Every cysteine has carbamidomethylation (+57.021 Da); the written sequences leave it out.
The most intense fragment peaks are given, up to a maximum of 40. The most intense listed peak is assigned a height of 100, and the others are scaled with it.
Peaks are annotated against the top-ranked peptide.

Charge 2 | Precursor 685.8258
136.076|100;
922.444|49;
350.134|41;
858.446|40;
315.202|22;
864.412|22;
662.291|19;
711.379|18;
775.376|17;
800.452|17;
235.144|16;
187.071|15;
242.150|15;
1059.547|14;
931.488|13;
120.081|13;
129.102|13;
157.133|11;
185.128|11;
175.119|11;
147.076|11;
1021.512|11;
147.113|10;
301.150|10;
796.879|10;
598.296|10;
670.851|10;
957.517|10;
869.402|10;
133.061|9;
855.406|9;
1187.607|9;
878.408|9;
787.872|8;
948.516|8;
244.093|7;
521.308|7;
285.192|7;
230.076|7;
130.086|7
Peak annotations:
m/z 175.119: y1
m/z 662.291: y5
m/z 775.376: y6
m/z 922.444: y7
m/z 1021.512: y8
m/z 187.071: b2
m/z 350.134: b3
m/z 598.296: y5-CH4SO
m/z 711.379: y6-CH4SO
m/z 858.446: y7-CH4SO
m/z 957.517: y8-CH4SO
m/z 120.081: immonium F
m/z 136.076: immonium Y
Top candidate: GEYVFIEM[+15.9949]NPR
Probability correct: 0.99
Formula: C61H91N15O19S
Precursor mass error: +2.5 ppm
Share of listed intensity explained: 54%
Bond coverage: 6 of 10
Protein: Pyruvate carboxylase (pca, I6YEU0)
Location: 282-292
Protein's organism: Mycobacterium tuberculosis

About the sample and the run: Organisms in this study: Homo sapiens and Mycobacterium tuberculosis H37Rv. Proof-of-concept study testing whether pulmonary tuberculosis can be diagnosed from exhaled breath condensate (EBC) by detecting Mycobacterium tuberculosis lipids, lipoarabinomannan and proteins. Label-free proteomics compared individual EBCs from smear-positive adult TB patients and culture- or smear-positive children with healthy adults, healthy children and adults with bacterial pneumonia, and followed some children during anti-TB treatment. EBC lyophilised; 35 µg protein in 5% SDS, TCEP/chloroacetamide, S-Trap trypsin digestion; nanoLC C18 50 cm, 60 min gradient, Q Exactive HF-X DDA top12 HCD; Mascot search against human and M. tuberculosis H37Rv. Sample details: material: exhaled breath condensate; extract: total protein, trypsin digest. Protein digestion was performed with trypsin. Run on Q Exactive HF-X.